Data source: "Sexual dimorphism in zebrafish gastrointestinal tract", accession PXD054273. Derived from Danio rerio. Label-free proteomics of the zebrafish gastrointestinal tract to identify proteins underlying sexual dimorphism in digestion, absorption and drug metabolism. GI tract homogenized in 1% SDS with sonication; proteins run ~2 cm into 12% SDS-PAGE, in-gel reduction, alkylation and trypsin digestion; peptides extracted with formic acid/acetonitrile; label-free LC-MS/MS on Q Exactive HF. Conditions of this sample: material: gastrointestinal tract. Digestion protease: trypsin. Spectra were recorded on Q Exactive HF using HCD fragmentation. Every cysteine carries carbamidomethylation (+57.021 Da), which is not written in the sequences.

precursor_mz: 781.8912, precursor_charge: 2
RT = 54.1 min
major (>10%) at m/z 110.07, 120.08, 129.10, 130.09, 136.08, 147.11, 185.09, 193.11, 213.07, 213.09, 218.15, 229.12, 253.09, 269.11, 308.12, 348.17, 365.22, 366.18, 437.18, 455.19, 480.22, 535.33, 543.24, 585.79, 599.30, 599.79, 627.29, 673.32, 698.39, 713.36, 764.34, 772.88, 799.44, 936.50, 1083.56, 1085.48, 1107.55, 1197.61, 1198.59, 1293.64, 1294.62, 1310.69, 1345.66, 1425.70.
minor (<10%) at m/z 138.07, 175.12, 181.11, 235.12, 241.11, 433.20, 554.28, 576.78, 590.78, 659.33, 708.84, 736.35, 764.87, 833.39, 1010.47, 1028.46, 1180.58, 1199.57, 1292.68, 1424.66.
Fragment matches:
* 110.07 = immonium H
* 120.08 = immonium F
* 129.10 = y1-H2O
* 130.09 = y1-NH3
* 136.08 = immonium Y
* 147.11 = y1
* 218.15 = y2
* 229.12 = int(DL)
* 253.09 = b2
* 348.17 = b3-H2O
* 365.22 = y3
* 366.18 = b3
* 433.20 = b7^2+
* 480.22 = b4
* 535.33 = y5
* 543.24 = b9^2+
* 590.78 = b10-H2O^2+
* 599.30 = y10^2+
* 599.79 = b10^2+
* 627.29 = b5
* 673.32 = b11^2+
* 698.39 = y6
* 708.84 = b12^2+
* 713.36 = y12^2+
* 736.35 = a6
* 764.34 = b6
* 772.88 = precursor-H2O^2+
* 799.44 = y7
* 936.50 = y8
* 1028.46 = b8
* 1083.56 = y9
* 1085.48 = b9
* 1180.58 = y10-NH3
* 1197.61 = y10
* 1198.59 = b10
* 1292.68 = y11-H2O
* 1293.64 = y11-NH3
* 1310.69 = y11
* 1345.66 = b11
* 1425.70 = y12
Best hit: HDLNFHTYGLFAK (99%)
Modifications: none; Theoretical neutral mass: 1561.7678 Da; Organism: Danio rerio; Residues whose order the peaks leave open: none